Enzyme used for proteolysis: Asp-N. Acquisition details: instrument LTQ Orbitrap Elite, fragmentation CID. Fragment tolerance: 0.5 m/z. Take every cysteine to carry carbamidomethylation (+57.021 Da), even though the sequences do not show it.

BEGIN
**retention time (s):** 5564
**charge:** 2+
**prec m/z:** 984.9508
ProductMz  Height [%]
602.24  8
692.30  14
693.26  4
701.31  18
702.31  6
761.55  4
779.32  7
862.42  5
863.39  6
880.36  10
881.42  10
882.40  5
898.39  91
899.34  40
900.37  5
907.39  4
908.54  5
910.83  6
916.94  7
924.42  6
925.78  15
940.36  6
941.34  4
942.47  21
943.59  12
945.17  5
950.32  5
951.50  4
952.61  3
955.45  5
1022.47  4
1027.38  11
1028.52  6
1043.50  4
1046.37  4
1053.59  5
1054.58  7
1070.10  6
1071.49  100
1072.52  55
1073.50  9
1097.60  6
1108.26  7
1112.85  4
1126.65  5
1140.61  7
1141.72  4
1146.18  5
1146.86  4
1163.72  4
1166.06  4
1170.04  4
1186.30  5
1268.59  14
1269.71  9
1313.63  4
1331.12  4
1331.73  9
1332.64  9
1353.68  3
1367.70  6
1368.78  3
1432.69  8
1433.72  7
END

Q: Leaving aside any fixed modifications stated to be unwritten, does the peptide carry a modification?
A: None to report.

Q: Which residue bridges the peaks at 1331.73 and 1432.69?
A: The distance between the peaks is 100.96, which fits the residue mass of threonine (T), 101.05.

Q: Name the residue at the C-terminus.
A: T, that is, threonine.

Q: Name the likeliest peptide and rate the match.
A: DDLEEVKLEPYTNTDST - confident, 99%

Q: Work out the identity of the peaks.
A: 898.39 y8; 1027.38 y9; 1268.59 y11; 1367.70 y12; 602.24 b5; 701.31 b6; 942.47 b8; 1071.49 b9; 1331.73 b11; 1432.69 b12; 880.36 y8-H2O; 924.42 b8-H2O; 1053.59 b9-H2O; 1054.58 b9-NH3; 1313.63 b11-H2O; 1043.50 a9; 702.31 b6 13C; 899.34 y8 13C; 943.59 b8 13C; 1028.52 y9 13C; 1072.52 b9 13C; 1269.71 y11 13C; 1332.64 b11 13C; 1368.78 y12 13C; 1433.72 b12 13C

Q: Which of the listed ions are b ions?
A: b5, b6, b8, b9, b11 and b12.

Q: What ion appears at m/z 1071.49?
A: m/z 1071.49 is identified as b9, representing the first 9 residues (DDLEEVKLE), charge 1+.